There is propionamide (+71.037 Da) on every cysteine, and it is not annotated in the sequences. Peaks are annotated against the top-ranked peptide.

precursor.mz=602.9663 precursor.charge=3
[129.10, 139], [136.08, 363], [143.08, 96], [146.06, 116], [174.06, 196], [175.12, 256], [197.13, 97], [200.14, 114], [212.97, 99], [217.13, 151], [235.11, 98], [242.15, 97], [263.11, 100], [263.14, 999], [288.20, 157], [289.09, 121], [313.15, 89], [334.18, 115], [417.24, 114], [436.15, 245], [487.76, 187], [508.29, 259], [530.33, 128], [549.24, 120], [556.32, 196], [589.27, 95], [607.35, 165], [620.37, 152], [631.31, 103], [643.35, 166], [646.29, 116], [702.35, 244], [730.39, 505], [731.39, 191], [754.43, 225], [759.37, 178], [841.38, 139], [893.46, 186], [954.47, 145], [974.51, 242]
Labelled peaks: y1 (175.12); y5 (556.32); y6 (643.35); y7 (730.39); y9 (974.51); y9++ (487.76); b1 (174.06); b2 (289.09); b3 (436.15); b4 (549.24); a1 (146.06)
Assignment: [+42.0106]-MDFLLGNPFSSPVGQR
Assignment confidence: very high
PTMs: acetylation on the N-terminus | Chemical formula: C81H123N21O24S | Monoisotopic mass: 1805.8771 Da | Matched intensity: 31% | Bonds covered: 9 of 15 | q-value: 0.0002 | Organism: Bos taurus

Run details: Taxonomy: Bos taurus. Recorded for this sample: strain: German Holstein; material: kidney cortex and medulla; medium: total mixed ration, 15% crude protein. The digest was prepared with trypsin. Which instrument? Q Exactive HF.